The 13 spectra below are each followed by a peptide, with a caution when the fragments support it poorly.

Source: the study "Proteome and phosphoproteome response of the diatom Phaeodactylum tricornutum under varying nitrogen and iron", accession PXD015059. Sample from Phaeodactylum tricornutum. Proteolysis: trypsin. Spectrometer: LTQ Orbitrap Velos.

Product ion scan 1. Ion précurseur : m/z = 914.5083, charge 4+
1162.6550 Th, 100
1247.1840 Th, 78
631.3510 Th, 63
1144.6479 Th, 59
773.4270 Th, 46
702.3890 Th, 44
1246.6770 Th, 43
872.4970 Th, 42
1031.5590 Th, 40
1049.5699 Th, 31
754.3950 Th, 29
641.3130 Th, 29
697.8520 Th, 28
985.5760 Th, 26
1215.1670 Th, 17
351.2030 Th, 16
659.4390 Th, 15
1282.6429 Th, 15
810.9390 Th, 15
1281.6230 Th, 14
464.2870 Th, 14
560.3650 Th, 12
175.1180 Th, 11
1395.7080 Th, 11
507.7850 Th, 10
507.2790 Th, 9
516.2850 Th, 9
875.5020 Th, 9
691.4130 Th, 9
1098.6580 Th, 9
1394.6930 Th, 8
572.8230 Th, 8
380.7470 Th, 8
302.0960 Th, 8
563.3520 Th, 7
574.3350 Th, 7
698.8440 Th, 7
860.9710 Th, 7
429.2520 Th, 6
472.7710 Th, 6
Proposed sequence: (itraq8)-GVVVTDSSIPP(ox)GVIVQAAMDEGLLLVAAGSNVVR isolated at M+1
Confidence: low, 50%
Other possibilities: (itraq8)-GVVVTDSSIPPGVIVQAAM(ox)DEGLLLVAAGSNVVR isolated at M+1 - very low, 35%
Localization is not certain.
Peak assignments (best match):
1162.6550: b9
1247.1840: y25²⁺+i
631.3510: y6
1144.6479: b9-H2O
773.4270: y8
702.3890: y7
1246.6770: y25²⁺
872.4970: y9
1031.5590: b8-H2O
1049.5699: b8
985.5760: y10
659.4390: b4
560.3650: b3
175.1180: y1
875.5020: b6
1098.6580: y11
302.0960: internal DEG
574.3350: y5

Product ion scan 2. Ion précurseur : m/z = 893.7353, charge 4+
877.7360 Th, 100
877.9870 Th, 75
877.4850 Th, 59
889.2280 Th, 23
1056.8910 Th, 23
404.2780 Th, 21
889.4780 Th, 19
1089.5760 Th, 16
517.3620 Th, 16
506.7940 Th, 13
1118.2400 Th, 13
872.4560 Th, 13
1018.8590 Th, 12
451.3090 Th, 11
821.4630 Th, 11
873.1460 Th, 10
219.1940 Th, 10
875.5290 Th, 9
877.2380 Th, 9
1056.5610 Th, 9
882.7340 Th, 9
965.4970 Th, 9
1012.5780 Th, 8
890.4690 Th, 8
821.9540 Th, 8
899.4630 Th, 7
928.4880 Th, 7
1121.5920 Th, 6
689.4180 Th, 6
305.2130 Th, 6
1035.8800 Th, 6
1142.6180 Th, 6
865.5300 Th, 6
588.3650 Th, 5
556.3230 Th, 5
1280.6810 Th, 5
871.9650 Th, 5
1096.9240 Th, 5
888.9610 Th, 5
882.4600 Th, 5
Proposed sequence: (itraq8)-VIPNLDVFRPADAEETVAAM(ox)VHSVTHK(itraq8) isolated at M+1
Confidence: high, 85%
Modifications: an iTRAQ 8-plex tag on the N-terminus, oxidation on M20 and an iTRAQ 8-plex tag on K27
Formula: C144[13C]14H256N42[15N]2O47S
Calculated monoisotopic mass: 3569.9126 Da
Cleavages seen: 12 of 26
Order not shown by the fragments: P3-D6, V7-D12, A13-A18, A19-M20
Peak assignments:
877.7360: precursor-CH4SO⁴⁺+i
877.9870: precursor-CH4SO⁴⁺+2i
877.4850: precursor-CH4SO⁴⁺
889.2280: precursor-NH3⁴⁺
1056.8910: y26³⁺+i
404.2780: b1
889.4780: precursor-NH3⁴⁺+i
517.3620: b2
506.7940: y6²⁺
872.4560: y21³⁺
1018.8590: y25³⁺
451.3090: y1
821.4630: b12²⁺
875.5290: y5
1056.5610: y26³⁺
965.4970: y15²⁺
1012.5780: y6
899.4630: b22³⁺
928.4880: b23³⁺
1121.5920: b18²⁺
689.4180: y3
305.2130: intact tag
588.3650: y2
556.3230: y7²⁺
888.9610: precursor-H2O⁴⁺

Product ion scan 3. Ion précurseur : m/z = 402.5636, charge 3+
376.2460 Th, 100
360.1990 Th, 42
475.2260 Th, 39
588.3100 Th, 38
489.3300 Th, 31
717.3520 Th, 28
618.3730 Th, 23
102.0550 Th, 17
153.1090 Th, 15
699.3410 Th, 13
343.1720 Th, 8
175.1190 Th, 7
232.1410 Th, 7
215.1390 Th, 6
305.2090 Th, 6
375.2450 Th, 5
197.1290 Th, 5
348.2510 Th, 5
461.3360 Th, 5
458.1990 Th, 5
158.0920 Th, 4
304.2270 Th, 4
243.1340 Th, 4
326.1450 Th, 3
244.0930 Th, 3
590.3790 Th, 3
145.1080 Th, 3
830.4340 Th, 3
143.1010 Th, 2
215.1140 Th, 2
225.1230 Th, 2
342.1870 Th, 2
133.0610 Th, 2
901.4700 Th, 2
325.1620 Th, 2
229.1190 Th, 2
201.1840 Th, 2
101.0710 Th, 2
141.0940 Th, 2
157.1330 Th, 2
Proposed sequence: (itraq8)-AIELN(deam)QGR
Confidence: very high, 99%
Modifications: an iTRAQ 8-plex tag on the N-terminus and deamidation on N5
Formula: C44[13C]7H88N15[15N]O17
Calculated monoisotopic mass: 1204.6719 Da
Cleavages seen: 7 of 7
Order not shown by the fragments: none
Peak assignments:
376.2460: b1
360.1990: y3
475.2260: y4
588.3100: y5
489.3300: b2
717.3520: y6
618.3730: b3
102.0550: immonium E
699.3410: y6-H2O
343.1720: y3-NH3
175.1190: y1
232.1410: y2
215.1390: internal IE-CO
348.2510: a1
461.3360: a2
458.1990: y4-NH3
158.0920: y1-NH3
243.1340: internal IE
244.0930: internal N(deam)Q
590.3790: a3
830.4340: y7
215.1140: y2-NH3
225.1230: internal IE-H2O
342.1870: y3-H2O
229.1190: internal LN(deam)
101.0710: immonium Q

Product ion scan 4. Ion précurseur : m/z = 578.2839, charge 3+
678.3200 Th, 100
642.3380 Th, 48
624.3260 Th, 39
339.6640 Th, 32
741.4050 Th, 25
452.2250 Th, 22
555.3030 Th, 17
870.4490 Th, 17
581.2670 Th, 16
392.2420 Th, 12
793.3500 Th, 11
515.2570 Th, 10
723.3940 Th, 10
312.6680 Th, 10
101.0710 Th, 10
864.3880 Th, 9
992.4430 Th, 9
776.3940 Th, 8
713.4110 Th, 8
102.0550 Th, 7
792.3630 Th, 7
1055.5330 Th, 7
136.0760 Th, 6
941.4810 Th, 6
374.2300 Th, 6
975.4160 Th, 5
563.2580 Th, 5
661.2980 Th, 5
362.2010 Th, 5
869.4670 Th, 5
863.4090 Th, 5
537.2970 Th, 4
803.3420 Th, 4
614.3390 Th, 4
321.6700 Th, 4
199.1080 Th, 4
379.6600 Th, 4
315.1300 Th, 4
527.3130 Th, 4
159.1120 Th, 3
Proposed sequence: (itraq8)-SYSVQ(deam)ANPEGGRY
Confidence: low, 55%
Other possibilities: (itraq8)-SYSVQAN(deam)PEGGRY - low, 40%
Localization is not certain.
Peak assignments (best match):
678.3200: y6
642.3380: b3
624.3260: b3-H2O
339.6640: y6²⁺
741.4050: b4
452.2250: y4
555.3030: b2
870.4490: b5
581.2670: y5
392.2420: b1
723.3940: b4-H2O
992.4430: y9
776.3940: b12²⁺
713.4110: a4
102.0550: immonium E
792.3630: y7
1055.5330: b7
136.0760: immonium Y
941.4810: b6
975.4160: y9-NH3
563.2580: y5-H2O
661.2980: y6-NH3
863.4090: y8
537.2970: b2-H2O
614.3390: a3
315.1300: internal Q(deam)AN
527.3130: a2

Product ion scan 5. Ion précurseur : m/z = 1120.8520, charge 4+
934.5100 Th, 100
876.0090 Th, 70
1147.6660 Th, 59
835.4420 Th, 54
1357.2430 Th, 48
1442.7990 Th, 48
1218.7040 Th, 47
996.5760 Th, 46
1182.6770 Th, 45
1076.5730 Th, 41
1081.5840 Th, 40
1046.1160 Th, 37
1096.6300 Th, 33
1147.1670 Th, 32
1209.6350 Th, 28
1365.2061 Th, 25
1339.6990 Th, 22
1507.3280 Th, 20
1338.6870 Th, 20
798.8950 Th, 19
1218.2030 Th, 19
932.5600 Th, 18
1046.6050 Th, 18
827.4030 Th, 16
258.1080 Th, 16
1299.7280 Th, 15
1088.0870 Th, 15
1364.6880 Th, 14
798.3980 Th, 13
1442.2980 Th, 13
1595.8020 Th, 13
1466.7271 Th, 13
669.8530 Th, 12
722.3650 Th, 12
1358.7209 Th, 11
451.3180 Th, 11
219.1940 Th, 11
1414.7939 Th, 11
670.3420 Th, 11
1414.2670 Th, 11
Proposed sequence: (itraq8)-SEGGSIVFQEQEGIDYAATTVQLPGGERVPFLFTVK(itraq8) isolated at M+2
Confidence: very high, 98%
Modifications: an iTRAQ 8-plex tag on the N-terminus and an iTRAQ 8-plex tag on K36
Formula: C189[13C]14H317N49[15N]2O62
Calculated monoisotopic mass: 4477.3631 Da
Cleavages seen: 19 of 35
Order not shown by the fragments: S1-S5, G13-I14, P24-V35
Peak assignments:
934.5100: b7
876.0090: y13²⁺
1147.6660: y18²⁺+i
835.4420: b6
1357.2430: y22²⁺
1442.7990: y24²⁺+i
1218.7040: y20²⁺+i
996.5760: y15²⁺
1182.6770: y19²⁺
1081.5840: b8
1046.1160: y16²⁺
1096.6300: y17²⁺
1147.1670: y18²⁺
1209.6350: b9
1339.6990: b10+i
1338.6870: b10
1218.2030: y20²⁺
932.5600: y14²⁺
258.1080: internal QE
1299.7280: y21²⁺
1442.2980: y24²⁺
1595.8020: b12
1466.7271: b11
722.3650: b5
451.3180: y1

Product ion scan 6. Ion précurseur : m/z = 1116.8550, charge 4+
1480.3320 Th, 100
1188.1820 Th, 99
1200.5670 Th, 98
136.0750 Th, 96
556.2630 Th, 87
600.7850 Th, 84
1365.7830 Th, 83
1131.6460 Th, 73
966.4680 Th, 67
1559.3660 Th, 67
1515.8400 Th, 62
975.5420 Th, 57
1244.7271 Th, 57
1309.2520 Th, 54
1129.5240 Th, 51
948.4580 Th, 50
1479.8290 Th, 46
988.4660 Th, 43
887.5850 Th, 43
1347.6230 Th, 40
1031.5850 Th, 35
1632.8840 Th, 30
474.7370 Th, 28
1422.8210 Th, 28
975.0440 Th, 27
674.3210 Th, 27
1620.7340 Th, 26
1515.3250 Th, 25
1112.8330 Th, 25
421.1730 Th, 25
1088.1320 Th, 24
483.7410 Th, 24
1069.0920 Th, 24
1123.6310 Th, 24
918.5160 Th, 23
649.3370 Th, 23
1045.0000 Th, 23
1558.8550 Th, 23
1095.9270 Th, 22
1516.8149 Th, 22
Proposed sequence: (itraq8)-SAADTESYAFSADINQLLSLIINTFYSNK(itraq8)EIFLR isolated at M+1
Confidence: high, 90%
Modifications: an iTRAQ 8-plex tag on the N-terminus and an iTRAQ 8-plex tag on K29
Formula: C189[13C]14H316N48[15N]2O62
Calculated monoisotopic mass: 4462.3522 Da
Cleavages seen: 15 of 33
Order not shown by the fragments: S1-D4, T5-S7, S11-A12, N15-Q16, N23-R34
Peak assignments:
1480.3320: y22²⁺+i
1188.1820: y17²⁺
1200.5670: b9
136.0750: immonium Y
1365.7830: y20²⁺
1131.6460: y16²⁺
966.4680: b7
1559.3660: y24²⁺+i
975.5420: y13²⁺+i
1244.7271: y18²⁺
1129.5240: b8
948.4580: b7-H2O
1479.8290: y22²⁺
1347.6230: b10
1031.5850: y14²⁺
975.0440: y13²⁺
1620.7340: b13
421.1730: internal FSAD
1088.1320: y15²⁺
918.5160: y12²⁺
649.3370: b4
1558.8550: y24²⁺

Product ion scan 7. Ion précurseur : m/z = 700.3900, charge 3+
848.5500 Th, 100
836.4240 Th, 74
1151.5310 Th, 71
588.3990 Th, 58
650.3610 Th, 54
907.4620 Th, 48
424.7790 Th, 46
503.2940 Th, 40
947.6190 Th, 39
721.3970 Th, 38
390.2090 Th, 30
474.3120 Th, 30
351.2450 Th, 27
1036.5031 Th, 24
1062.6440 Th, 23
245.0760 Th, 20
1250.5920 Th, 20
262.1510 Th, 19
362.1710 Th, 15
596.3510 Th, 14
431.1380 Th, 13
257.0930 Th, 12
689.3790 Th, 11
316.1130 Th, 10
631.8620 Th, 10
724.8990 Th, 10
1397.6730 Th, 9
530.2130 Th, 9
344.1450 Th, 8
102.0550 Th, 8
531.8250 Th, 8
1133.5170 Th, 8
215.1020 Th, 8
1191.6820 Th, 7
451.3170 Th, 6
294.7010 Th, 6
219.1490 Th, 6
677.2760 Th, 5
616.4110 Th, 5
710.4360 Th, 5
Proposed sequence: (itraq8)-GLLLFVDEADAFLQSR isolated at M+1
Confidence: very high, 99%
Modifications: an iTRAQ 8-plex tag on the N-terminus
Formula: C89[13C]7H152N23[15N]O28
Calculated monoisotopic mass: 2097.1413 Da
Cleavages seen: 12 of 15
Order not shown by the fragments: G1-L3, S15-R16
Peak assignments:
848.5500: b5
836.4240: y7
1151.5310: y10
588.3990: b3
650.3610: y5
907.4620: y8
503.2940: y4
947.6190: b6
721.3970: y6
390.2090: y3
1036.5031: y9
1062.6440: b7
245.0760: internal DE
1250.5920: y11
262.1510: y2
362.1710: internal FVD
431.1380: internal DEAD
316.1130: internal DEA
1397.6730: y12
344.1450: internal VDE
102.0550: immonium E
1133.5170: y10-H2O
215.1020: internal VD
1191.6820: b8

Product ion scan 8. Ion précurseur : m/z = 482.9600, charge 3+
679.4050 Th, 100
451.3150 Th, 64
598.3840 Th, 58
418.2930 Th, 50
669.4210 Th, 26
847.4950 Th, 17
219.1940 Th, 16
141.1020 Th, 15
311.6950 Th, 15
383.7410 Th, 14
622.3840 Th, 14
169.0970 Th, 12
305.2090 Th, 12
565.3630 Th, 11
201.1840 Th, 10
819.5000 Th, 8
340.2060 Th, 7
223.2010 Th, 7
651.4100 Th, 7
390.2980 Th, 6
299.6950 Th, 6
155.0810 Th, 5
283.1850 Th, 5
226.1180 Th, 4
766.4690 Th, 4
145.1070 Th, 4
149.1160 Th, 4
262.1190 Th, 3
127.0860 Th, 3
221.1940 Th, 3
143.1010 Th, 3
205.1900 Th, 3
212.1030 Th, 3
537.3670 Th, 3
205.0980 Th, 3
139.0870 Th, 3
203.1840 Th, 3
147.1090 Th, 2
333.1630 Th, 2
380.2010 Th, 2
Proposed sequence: (itraq8)-LFGGPAFK(itraq8) isolated at M+2
Confidence: very high, 99%
Modifications: an iTRAQ 8-plex tag on the N-terminus and an iTRAQ 8-plex tag on K8
Formula: C56[13C]14H109N15[15N]2O15
Calculated monoisotopic mass: 1443.8699 Da
Cleavages seen: 7 of 7
Order not shown by the fragments: none
Peak assignments:
679.4050: b4
451.3150: y1
598.3840: y2
418.2930: b1
669.4210: y3
847.4950: b6
141.1020: internal PA-CO
383.7410: y4²⁺
622.3840: b3
169.0970: internal PA
305.2090: intact tag
565.3630: b2
819.5000: a6
651.4100: y3-H2O
390.2980: a1
299.6950: y2²⁺
155.0810: internal GP
226.1180: internal GPA
766.4690: y4
262.1190: internal FGG
127.0860: internal GP-CO
212.1030: internal GGP
537.3670: a2
205.0980: internal FG

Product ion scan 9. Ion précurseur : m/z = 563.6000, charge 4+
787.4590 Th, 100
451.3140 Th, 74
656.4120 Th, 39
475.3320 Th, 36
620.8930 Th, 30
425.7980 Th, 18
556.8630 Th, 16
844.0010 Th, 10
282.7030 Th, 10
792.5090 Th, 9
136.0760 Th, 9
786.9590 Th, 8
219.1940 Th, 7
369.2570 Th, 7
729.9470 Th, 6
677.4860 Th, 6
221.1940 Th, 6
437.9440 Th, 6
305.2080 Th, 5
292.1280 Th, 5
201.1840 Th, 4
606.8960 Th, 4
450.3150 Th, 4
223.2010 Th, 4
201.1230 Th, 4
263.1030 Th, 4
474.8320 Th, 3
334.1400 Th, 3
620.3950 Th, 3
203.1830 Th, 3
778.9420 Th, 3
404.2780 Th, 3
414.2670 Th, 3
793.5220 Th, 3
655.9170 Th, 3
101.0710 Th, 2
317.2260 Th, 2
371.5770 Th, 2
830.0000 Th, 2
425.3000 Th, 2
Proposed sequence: (itraq8)-K(itraq8)IVYQAFDIIK(itraq8) isolated at M+1
Confidence: very high, 99%
Modifications: an iTRAQ 8-plex tag on the N-terminus, an iTRAQ 8-plex tag on K1 and an iTRAQ 8-plex tag on K11
Formula: C86[13C]21H176N23[15N]3O25
Calculated monoisotopic mass: 2249.3916 Da
Cleavages seen: 10 of 10
Order not shown by the fragments: none
Peak assignments:
787.4590: b8²⁺
451.3140: y1
656.4120: b6²⁺
475.3320: b3²⁺
620.8930: b5²⁺
425.7980: b2²⁺
556.8630: b4²⁺
844.0010: b9²⁺
282.7030: y2²⁺
792.5090: y4
136.0760: immonium Y
369.2570: b1²⁺
729.9470: b7²⁺
677.4860: y3
305.2080: intact tag
292.1280: internal YQ
263.1030: internal FD
334.1400: internal AFD
778.9420: b8-NH3²⁺
101.0710: immonium Q

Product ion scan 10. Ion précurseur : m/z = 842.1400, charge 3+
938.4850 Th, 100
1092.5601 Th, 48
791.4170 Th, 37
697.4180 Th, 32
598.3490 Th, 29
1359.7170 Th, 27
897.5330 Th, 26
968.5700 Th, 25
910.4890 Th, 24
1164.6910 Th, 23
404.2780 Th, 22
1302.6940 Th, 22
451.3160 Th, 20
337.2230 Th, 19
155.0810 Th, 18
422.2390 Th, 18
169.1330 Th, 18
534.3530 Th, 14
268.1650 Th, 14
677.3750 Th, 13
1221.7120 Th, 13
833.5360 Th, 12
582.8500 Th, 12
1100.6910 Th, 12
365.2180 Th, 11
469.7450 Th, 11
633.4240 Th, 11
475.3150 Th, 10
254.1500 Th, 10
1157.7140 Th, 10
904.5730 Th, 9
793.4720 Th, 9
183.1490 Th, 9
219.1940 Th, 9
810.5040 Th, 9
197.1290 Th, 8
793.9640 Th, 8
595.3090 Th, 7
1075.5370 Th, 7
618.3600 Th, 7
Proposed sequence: (itraq8)-VASDNFPGPLGPVASLVM(ox)K(itraq8) isolated at M+1
Confidence: very high, 99%
Modifications: an iTRAQ 8-plex tag on the N-terminus, oxidation on M18 and an iTRAQ 8-plex tag on K19
Formula: C100[13C]14H187N27[15N]2O32S
Calculated monoisotopic mass: 2522.4028 Da
Cleavages seen: 14 of 18
Order not shown by the fragments: S3-D4, P7-G8, P9-L10, P12-V13
Peak assignments:
938.4850: b6
1092.5601: b8
791.4170: b5
697.4180: y3
598.3490: y2
1359.7170: b11
897.5330: y5
968.5700: y6
910.4890: a6
1164.6910: y8
404.2780: b1
1302.6940: b10
451.3160: y1
155.0810: internal PG
422.2390: internal PGPLG
169.1330: internal PV-CO
534.3530: a3
268.1650: internal GPL
677.3750: b4
1221.7120: y9
833.5360: y5-CH4SO
582.8500: y8²⁺
1100.6910: y8-CH4SO
365.2180: internal PGPL
633.4240: y3-CH4SO
475.3150: b2
254.1500: internal GPV
1157.7140: y9-CH4SO
904.5730: y6-CH4SO
793.4720: y13²⁺
810.5040: y4
197.1290: internal PV
1075.5370: b8-NH3

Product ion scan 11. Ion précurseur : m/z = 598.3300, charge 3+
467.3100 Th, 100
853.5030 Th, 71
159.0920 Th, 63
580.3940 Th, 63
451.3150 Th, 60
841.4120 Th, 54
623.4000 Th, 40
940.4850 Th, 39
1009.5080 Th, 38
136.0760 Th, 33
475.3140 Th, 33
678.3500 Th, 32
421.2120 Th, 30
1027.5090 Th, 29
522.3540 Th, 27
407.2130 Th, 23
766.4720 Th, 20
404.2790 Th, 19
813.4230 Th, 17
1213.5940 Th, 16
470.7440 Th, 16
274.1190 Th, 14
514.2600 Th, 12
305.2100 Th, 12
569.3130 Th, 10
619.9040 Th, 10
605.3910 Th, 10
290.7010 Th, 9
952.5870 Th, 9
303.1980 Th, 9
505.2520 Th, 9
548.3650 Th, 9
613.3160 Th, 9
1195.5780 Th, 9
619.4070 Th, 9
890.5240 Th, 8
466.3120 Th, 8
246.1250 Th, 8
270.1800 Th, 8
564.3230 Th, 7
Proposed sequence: not identified

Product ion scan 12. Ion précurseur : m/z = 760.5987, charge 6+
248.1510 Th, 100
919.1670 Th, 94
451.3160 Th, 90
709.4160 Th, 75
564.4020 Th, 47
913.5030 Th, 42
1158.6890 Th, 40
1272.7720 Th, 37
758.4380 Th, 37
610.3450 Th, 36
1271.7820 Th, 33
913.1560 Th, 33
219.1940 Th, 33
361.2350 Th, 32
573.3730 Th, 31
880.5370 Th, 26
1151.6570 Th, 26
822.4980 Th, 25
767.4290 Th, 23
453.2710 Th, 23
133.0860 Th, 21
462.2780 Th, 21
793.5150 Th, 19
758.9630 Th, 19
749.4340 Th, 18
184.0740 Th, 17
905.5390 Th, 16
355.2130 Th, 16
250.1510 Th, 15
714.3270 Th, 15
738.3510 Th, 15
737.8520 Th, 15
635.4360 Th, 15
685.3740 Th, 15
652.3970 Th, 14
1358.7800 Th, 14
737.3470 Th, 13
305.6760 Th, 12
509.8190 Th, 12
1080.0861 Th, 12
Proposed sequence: (itraq8)-SFAVLTLDPALTVAVPEGTVISGK(itraq8)NEDGSTVSGTALK(itraq8) isolated at M+1
Confidence: high, 90%
Modifications: an iTRAQ 8-plex tag on the N-terminus, an iTRAQ 8-plex tag on K24 and an iTRAQ 8-plex tag on K37
Formula: C181[13C]21H338N49[15N]3O65
Calculated monoisotopic mass: 4556.5357 Da
Cleavages seen: 10 of 36
Order not shown by the fragments: S1-A3, T6-D8, P9-V15, P16-I21, S22-V31, S32-T34
Peak assignments:
919.1670: y22³⁺
451.3160: y1
709.4160: b4
564.4020: y2
610.3450: b3
880.5370: y6
1151.6570: b8
822.4980: b5
905.5390: b6-H2O
635.4360: y3
1080.0861: y16²⁺

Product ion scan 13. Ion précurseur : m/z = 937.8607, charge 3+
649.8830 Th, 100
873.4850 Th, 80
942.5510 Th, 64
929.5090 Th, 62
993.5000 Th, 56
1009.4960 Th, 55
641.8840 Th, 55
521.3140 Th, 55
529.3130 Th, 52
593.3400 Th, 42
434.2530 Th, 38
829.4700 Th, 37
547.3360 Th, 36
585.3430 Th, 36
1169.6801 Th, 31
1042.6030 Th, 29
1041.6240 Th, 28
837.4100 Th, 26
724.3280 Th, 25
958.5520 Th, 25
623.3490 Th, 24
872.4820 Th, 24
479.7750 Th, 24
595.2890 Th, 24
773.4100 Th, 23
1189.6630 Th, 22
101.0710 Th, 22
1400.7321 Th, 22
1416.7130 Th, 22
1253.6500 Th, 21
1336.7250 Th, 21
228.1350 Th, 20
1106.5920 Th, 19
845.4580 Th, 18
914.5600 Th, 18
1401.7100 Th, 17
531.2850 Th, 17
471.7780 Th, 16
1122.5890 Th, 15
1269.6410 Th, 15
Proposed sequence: (itraq8)-EIPAGGLVQLLFFIGVLESSVM(diox)R
Confidence: very low, 35%
Peak assignments:
942.5510: b7
1009.4960: y9
521.3140: internal LLFF
434.2530: b1
829.4700: b6
547.3360: b2
1169.6801: b9
1041.6240: b8
1189.6630: y22²⁺
101.0710: immonium Q
1416.7130: y12
228.1350: internal GGL
914.5600: a7
1122.5890: y10
1269.6410: y11